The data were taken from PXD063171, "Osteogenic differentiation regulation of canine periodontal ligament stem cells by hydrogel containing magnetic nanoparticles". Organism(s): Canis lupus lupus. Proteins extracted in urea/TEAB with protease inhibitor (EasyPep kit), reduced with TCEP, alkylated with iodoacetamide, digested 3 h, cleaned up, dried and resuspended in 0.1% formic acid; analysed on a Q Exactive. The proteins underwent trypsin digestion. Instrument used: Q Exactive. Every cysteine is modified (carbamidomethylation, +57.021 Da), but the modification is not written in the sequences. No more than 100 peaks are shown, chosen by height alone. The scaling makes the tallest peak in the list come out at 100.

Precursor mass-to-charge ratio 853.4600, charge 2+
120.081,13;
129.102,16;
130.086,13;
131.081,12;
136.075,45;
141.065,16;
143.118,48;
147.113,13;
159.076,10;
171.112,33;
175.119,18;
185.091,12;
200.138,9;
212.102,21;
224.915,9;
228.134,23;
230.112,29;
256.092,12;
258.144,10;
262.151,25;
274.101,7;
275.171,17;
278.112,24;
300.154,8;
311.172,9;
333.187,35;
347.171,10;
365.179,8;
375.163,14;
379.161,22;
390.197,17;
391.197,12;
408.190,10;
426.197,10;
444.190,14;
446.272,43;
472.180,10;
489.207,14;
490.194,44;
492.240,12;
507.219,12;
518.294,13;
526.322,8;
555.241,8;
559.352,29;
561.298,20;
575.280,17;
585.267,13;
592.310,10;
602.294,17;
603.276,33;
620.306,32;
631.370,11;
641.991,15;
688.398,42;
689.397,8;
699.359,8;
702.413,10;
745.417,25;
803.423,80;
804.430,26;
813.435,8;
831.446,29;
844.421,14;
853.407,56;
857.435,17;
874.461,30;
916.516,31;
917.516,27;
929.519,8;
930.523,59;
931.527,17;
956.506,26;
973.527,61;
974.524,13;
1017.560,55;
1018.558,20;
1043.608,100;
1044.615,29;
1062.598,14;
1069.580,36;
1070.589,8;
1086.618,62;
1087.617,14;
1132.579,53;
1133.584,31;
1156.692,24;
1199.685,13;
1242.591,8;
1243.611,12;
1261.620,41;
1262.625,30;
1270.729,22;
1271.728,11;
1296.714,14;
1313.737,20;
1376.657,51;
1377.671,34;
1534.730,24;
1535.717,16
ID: GATYNIIVEALK(+43.01)DQK, probability 90%
Chemical formula: C75H124N20O25; Theoretical neutral mass: 1704.9046 Da; Cleavages seen: 11 of 14; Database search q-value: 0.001
Fragment assignments: 129.102 y1-H2O | 130.086 y1-NH3 | 136.075 Y immonium | 147.113 y1 | 212.102 b3-H2O | 230.112 b3 | 258.144 y2-NH3 | 275.171 y2 | 300.154 int. VEA | 375.163 b4-H2O | 379.161 int. TYN | 390.197 y3 | 391.197 int. YNI | 489.207 b5-H2O | 490.194 b5-NH3 | 507.219 b5 | 561.298 y4 | 592.310 a6 | 602.294 b6-H2O | 603.276 b6-NH3 | 620.306 b6 | 745.417 y6 | 857.435 y7-NH3 | 874.461 y7 | 956.506 y8-NH3 | 973.527 y8 | 974.524 y8 isotope | 1069.580 y9-NH3 | 1070.589 y9-NH3 isotope | 1086.618 y9 | 1087.617 y9 isotope | 1199.685 y10 | 1296.714 y11-NH3 | 1313.737 y11